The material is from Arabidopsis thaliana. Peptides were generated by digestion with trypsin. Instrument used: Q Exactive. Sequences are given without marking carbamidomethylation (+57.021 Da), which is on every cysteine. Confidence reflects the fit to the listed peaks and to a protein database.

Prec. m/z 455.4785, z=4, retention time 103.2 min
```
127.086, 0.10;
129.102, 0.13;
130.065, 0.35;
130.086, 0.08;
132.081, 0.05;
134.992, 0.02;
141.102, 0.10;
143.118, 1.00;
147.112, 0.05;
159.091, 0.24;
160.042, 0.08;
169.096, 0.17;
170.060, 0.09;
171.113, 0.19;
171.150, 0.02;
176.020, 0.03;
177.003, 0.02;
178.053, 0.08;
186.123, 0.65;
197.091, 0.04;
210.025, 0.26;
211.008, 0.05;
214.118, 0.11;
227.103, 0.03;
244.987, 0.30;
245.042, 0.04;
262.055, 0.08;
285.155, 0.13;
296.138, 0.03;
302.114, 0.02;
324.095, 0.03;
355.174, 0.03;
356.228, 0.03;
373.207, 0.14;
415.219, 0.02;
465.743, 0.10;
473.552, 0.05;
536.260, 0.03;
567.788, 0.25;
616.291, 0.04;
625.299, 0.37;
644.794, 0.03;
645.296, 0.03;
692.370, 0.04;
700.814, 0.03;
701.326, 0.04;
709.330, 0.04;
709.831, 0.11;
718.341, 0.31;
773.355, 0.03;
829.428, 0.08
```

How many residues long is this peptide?
It has 15 residues.

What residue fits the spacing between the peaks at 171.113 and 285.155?
Gap 114.042: asparagine (N), residue mass 114.043.

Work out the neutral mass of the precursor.
1817.885 Da, where the mass equals 4 times (m/z − 1.00728).

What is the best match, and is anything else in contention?
1) GLNVWDGFTHRYPEK (confidence 99%)

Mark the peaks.
147.112: y1, 373.207: y3, 692.370: y5, 829.428: y6, 415.219: y6++, 465.743: y7++, 567.788: y9++, 625.299: y10++, 718.341: y11++, 171.113: b2, 285.155: b3, 129.102: y1-H2O, 130.086: y1-NH3, 616.291: y10-H2O++, 709.330: y11-H2O++, 709.831: y11-NH3++, 143.118: a2, 186.123: int NV-CO, 214.118: int NV, 227.103: int PE, 302.114: int WD, 159.091: imm W

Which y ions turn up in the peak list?
y1, y3, y5, y6, y7, y9, y10 and y11.